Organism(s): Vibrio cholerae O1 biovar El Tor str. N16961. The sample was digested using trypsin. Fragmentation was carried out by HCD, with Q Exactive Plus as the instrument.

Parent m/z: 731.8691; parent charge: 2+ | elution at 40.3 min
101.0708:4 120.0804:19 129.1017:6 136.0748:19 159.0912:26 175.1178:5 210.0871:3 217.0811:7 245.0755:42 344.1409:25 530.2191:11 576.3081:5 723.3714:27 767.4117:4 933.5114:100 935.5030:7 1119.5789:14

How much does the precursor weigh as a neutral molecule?
The expression (m/z − 1.00728) × 2 evaluates to 1461.724 Da.

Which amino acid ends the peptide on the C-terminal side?
Arginine [R].

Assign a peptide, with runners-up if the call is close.
DEVWPLFVSTNR
Assignment confidence: near certain, 99%

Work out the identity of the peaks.
mz,ion
933.5114,y8
245.0755,b2
723.3714,y6
159.0912,Imm-W
344.1409,b3
120.0804,Imm-F
1119.5789,y9
530.2191,b4
217.0811,a2
576.3081,y5
175.1178,y1